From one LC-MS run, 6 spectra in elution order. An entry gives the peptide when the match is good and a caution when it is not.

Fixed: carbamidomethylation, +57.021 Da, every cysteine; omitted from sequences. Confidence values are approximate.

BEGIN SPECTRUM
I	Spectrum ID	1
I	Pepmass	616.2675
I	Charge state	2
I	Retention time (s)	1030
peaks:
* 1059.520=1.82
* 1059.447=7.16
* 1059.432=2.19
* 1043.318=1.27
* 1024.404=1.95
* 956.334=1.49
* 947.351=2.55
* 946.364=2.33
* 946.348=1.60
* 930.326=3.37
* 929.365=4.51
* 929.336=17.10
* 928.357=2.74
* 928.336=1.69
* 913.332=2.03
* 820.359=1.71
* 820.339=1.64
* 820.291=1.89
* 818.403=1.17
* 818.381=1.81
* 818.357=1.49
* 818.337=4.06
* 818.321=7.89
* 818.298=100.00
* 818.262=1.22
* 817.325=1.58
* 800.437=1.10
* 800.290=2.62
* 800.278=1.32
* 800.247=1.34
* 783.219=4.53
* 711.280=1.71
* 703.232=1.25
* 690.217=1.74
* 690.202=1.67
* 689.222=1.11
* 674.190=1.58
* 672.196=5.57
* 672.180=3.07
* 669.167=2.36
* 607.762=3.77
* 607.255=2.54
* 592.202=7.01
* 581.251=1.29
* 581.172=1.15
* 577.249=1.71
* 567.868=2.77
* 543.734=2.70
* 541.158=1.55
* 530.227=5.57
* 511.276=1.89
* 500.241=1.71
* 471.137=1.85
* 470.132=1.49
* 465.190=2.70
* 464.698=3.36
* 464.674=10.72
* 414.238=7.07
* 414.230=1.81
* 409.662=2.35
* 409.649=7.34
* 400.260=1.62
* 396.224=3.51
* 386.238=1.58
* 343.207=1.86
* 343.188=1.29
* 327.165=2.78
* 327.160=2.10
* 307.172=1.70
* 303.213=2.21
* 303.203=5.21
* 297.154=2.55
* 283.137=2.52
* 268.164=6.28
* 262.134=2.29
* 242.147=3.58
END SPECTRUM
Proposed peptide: ATLQPEY[Phospho]SDK [90%]
Annotation: 268.164 is b3-H2O+, 386.238 is a4+, 396.224 is b4-H2O+, 409.649 is y6++, 414.238 is b4+, 464.674 is y7-H2O++, 470.132 is int. PEY[Phospho], 530.227 is y8++, 592.202 is y4+, 607.255 is p-H2O++, 607.762 is p-NH3++, 672.196 is int. PEY[Phospho]SD, 703.232 is y5-H2O+, 800.290 is y6-H2O+, 818.298 is y6+, 928.336 is y7-H2O+, 929.336 is y7-NH3+, 946.348 is y7+, 1059.447 is y8+

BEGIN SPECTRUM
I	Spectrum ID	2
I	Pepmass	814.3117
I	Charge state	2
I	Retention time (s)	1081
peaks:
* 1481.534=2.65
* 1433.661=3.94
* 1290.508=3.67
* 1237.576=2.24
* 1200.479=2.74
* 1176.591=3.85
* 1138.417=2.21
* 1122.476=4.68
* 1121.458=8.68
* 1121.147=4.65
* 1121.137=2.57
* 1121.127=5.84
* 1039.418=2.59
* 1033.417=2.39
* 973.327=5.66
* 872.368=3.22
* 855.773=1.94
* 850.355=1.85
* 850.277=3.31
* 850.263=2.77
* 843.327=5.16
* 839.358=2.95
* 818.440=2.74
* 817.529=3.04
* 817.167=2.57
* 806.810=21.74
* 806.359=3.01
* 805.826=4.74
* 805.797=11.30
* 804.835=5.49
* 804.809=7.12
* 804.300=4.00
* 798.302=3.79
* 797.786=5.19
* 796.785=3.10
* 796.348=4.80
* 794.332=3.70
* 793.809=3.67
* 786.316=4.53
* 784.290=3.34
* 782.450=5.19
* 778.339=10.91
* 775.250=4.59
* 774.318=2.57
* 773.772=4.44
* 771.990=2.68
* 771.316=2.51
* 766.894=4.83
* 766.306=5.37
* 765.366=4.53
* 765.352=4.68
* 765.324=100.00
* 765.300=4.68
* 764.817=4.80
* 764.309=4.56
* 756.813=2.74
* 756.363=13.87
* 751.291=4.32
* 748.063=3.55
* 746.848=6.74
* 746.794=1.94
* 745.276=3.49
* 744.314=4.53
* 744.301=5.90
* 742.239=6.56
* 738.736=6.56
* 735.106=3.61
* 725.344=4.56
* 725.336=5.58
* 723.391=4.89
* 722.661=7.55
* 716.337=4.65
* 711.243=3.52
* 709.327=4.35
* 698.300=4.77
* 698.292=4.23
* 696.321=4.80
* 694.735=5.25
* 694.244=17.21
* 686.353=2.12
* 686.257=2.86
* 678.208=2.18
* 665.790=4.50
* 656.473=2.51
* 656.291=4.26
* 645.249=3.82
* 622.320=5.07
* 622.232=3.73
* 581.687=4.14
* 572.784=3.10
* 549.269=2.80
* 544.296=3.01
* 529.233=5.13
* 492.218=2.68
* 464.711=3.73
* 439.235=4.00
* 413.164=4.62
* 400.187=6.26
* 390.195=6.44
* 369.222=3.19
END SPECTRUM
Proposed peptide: YRGDY[Phospho]DRFY[Phospho]GR [85%]
Annotation: 492.218 is b4+, 622.232 is y4+, 765.324 is p-H3PO4++, 778.339 is y5+, 805.797 is p-NH3++, 850.277 is b6+

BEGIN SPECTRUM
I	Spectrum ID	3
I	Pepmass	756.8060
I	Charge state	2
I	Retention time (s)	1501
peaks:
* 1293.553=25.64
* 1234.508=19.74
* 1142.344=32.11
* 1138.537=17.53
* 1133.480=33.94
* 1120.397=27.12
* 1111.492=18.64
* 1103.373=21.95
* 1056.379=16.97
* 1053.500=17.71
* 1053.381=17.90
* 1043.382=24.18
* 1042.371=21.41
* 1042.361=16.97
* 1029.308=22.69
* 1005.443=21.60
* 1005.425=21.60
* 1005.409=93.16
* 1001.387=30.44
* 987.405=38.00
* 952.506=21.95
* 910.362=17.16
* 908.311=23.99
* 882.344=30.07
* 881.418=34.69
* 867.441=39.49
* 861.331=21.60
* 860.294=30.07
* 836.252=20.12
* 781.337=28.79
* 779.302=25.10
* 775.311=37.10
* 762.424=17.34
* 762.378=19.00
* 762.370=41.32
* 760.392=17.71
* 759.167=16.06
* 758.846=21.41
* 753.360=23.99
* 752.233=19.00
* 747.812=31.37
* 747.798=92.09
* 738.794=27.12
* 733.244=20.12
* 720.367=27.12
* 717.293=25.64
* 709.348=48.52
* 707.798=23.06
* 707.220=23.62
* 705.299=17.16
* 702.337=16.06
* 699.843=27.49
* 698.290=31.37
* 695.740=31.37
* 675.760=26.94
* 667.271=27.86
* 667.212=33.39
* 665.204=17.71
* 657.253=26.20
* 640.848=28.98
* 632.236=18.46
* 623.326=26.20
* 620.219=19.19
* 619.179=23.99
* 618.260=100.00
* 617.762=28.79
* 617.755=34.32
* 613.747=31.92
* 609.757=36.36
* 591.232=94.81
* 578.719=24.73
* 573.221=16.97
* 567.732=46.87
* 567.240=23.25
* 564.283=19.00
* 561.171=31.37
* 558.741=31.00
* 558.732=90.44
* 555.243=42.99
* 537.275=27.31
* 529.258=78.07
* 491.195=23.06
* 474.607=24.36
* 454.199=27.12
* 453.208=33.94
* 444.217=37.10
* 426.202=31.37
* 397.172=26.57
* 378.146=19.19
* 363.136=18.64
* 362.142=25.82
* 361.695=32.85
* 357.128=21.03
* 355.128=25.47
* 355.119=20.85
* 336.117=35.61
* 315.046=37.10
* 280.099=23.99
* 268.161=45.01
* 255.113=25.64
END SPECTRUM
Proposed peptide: DYTQY[Phospho]YDHISK [95%]
Annotation: 362.142 is b3-H2O+, 558.732 is y8-NH3++, 567.240 is y8++, 617.762 is y9++, 747.798 is p-H2O++, 762.378 is y6+, 987.405 is y7-H2O+, 1005.409 is y7+, 1029.308 is b7+, 1133.480 is y8+, 1234.508 is y9+

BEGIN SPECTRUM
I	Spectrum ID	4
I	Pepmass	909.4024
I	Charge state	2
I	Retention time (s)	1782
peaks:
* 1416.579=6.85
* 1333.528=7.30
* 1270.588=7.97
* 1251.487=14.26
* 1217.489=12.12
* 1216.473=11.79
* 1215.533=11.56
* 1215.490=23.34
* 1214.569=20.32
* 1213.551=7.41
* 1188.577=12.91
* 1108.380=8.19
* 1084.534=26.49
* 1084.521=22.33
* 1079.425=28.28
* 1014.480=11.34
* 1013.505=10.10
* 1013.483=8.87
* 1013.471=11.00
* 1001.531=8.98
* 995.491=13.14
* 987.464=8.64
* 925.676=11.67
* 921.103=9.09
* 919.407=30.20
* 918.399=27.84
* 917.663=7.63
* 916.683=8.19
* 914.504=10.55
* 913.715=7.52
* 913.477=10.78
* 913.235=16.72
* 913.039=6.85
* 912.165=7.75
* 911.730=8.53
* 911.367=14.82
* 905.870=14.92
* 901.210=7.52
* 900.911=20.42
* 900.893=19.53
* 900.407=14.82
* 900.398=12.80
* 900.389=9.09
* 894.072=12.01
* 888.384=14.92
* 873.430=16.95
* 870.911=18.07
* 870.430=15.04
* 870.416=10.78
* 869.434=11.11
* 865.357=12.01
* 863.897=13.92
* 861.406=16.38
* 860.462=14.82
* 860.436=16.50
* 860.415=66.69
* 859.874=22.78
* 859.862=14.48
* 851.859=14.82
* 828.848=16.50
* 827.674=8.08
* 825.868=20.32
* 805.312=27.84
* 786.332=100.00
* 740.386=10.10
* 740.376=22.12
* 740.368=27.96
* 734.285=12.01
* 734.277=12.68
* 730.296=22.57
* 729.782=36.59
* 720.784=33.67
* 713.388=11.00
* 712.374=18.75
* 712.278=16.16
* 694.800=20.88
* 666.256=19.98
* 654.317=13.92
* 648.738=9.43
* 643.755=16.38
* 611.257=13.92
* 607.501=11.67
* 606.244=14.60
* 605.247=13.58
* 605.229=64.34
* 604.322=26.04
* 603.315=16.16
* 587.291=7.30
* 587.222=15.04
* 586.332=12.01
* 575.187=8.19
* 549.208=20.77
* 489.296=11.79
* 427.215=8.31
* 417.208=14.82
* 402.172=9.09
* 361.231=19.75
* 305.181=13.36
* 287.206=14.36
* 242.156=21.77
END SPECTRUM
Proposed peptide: VFLQDHCLAEGY[Phospho]GTK [99%]
Annotation: 305.181 is y3+, 587.222 is y5-H2O+, 603.315 is b5+, 605.229 is y5+, 712.374 is a6+, 720.784 is y12-H2O++, 729.782 is y12++, 734.277 is y6+, 740.376 is b6+, 786.332 is y13++, 805.312 is y7+, 859.862 is y14++, 860.415 is p-H3PO4++, 900.389 is y8-H2O+, 900.398 is p-H2O++, 900.407 is b7+, 900.893 is p-NH3++, 918.399 is y8+, 919.407 is y8+ M+1, 995.491 is b8-H2O+, 1013.483 is b8+, 1084.521 is b9+, 1213.551 is b10+, 1215.490 is y10+, 1270.588 is b11+

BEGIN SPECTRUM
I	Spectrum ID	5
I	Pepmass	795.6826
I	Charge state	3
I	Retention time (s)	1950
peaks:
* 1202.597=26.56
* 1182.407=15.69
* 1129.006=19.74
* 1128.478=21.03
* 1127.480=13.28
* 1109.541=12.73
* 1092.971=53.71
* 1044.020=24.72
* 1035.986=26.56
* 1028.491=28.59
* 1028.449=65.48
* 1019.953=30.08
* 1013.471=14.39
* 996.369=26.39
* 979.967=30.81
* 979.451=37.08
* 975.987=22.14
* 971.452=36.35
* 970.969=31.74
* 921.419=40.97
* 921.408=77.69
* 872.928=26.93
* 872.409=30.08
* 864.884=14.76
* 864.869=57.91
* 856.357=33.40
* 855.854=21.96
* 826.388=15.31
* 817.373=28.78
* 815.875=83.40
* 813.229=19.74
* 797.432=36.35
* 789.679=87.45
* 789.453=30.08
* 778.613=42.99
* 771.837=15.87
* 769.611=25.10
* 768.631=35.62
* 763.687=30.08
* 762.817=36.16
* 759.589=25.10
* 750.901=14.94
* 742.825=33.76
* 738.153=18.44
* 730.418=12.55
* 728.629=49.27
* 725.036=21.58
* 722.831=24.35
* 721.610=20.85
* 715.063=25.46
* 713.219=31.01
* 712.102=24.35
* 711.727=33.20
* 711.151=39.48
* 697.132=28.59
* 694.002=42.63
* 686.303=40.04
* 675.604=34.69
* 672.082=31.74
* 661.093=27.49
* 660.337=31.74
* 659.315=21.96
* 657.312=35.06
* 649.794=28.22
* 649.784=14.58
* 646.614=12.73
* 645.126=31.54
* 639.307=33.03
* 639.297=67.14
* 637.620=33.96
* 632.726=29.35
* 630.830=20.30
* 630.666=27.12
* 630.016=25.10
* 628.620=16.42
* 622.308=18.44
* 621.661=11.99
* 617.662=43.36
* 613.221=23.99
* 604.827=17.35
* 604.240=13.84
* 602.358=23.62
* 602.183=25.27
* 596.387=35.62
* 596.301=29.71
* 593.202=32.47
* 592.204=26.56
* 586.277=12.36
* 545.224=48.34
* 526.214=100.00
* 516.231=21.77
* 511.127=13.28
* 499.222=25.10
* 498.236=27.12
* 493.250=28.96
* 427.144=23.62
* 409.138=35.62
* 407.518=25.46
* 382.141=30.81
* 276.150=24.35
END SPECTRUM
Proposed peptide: EAEDVIWEDSAS[Phospho]ENQEGLRK [55%] or EAEDVIWEDS[Phospho]ASENQEGLRK [35%]
The site of the modification is ambiguous.
Annotation (best match): 427.144 is b4-H2O+, 526.214 is b5-H2O+, 602.358 is y5+, 639.297 is b6-H2O+, 649.794 is y11++, 657.312 is b6+, 722.831 is y13-H3PO4++, 730.418 is y6+, 762.817 is y13-H2O++, 771.837 is y13++, 789.679 is p-H2O+++, 815.875 is y14-H3PO4++, 855.854 is y14-H2O++, 856.357 is y14-NH3++, 864.869 is y14++, 872.409 is y15-H3PO4++, 921.408 is y15++, 979.451 is y17-H3PO4++, 1019.953 is y17-NH3++, 1028.449 is y17++, 1092.971 is y18++, 1128.478 is y19++

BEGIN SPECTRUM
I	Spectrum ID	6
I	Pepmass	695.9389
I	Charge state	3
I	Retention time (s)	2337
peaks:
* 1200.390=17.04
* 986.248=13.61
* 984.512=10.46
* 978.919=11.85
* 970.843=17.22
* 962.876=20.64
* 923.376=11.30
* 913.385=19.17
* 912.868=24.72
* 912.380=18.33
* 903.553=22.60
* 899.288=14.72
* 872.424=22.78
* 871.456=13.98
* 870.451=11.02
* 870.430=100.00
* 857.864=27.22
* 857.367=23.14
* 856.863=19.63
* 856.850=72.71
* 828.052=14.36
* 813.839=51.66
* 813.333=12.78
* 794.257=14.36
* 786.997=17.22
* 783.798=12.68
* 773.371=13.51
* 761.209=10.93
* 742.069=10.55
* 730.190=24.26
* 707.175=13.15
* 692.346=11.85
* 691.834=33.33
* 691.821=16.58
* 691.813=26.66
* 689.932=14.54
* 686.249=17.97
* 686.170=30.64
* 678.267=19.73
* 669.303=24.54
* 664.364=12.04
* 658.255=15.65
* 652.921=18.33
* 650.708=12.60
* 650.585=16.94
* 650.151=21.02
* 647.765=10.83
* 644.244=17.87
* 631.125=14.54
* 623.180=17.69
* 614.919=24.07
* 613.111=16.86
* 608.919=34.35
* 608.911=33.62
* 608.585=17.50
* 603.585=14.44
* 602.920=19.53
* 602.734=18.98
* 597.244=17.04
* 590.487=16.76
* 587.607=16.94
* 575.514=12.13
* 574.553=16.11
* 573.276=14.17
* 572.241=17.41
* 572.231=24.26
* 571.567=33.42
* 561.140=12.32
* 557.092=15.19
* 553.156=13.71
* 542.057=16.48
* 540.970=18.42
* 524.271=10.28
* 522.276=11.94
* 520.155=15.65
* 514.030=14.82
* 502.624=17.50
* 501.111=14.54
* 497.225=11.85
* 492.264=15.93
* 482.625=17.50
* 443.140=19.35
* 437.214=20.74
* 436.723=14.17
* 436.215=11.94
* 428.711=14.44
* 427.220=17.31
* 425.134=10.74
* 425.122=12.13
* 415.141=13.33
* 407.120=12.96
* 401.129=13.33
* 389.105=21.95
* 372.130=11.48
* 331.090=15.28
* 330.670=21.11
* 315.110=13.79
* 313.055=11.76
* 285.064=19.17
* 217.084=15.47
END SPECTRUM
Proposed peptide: EDESY[Phospho]GY[Phospho]VLPNHMMLK [99%]
Annotation: 217.084 is a2+, 443.140 is b4-H2O+, 492.264 is y8++, 522.276 is y4+, 571.567 is y13+++, 652.921 is y15+++, 686.170 is b5-H2O+, 689.932 is p-H2O+++, 691.821 is y11++, 761.209 is b6+, 773.371 is y6+, 813.333 is y12++, 856.850 is y13++, 870.430 is y7+, 912.868 is y14-NH3++

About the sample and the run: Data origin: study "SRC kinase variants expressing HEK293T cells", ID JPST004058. The sample material stems from Homo sapiens. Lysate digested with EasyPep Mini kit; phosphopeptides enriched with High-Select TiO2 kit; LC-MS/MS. Sample conditions: strain: HEK293T; material: cell lysate; extract: TiO2 phosphopeptide enrichment. Enzyme: trypsin.